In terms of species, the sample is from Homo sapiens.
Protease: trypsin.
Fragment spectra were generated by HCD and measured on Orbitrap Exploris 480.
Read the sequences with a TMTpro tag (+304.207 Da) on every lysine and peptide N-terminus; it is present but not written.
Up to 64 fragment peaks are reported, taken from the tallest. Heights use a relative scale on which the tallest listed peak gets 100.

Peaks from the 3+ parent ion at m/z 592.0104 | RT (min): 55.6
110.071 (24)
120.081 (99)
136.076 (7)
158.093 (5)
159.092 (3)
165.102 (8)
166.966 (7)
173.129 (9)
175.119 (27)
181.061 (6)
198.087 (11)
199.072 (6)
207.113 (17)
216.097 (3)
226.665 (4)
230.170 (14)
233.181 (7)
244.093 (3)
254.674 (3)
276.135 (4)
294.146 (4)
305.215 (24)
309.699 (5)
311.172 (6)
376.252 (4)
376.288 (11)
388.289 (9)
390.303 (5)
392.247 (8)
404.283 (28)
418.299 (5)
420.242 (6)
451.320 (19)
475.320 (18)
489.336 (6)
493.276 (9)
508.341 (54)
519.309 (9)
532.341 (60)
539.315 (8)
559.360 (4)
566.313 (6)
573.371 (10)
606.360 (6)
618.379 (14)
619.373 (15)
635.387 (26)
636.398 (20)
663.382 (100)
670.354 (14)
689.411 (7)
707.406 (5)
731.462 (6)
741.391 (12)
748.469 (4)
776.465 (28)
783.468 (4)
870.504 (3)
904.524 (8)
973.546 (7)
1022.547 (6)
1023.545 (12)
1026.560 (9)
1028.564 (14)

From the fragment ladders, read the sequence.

The precursor m/z of 592.0104 at charge 3+ translates to a neutral mass of 1773.009 Da.

y series | from C-terminus | start H2O + H+ (19.018):
y1 451.320: +432.302 = K(+304.21)
y2 508.341: +57.021 = G
y3 636.398: +128.057 = Q
y4 783.468: +147.070 = F
y5 870.504: +87.036 = S
Last y ion to whole peptide (MH+): 903.51 = a gap of unknown composition

b series, N-terminal residue first, counted from a proton (1.007):
b1 404.283: +403.276 = V with the terminal +304.21
b2 475.320: +71.037 = A
b3 532.341: +57.021 = G
b4 663.382: +131.041 = M
b5 776.465: +113.083 = L/I
b6 904.524: +128.059 = Q

The matched sequence, VAGMLQSFQGK, has a theoretical mass of 1773.010 Da. The steps do not tell L from I, so the letters chosen there are not shown by the ladders.

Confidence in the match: 0.99
Matched peaks: y1 at 451.32, y2 at 508.34, y2++ at 254.67, y3 at 636.40, y4 at 783.47, y5 at 870.50, b1 at 404.28, b2 at 475.32, b3 at 532.34, b4 at 663.38, b5 at 776.47, b6 at 904.52, y3-NH3 at 619.37, b7-H2O at 973.55, a1 at 376.29, a4 at 635.39, a5 at 748.47, int QS-H2O at 198.09, int QS at 216.10, int FQ at 276.14, imm(F) at 120.08, tag ion at 305.22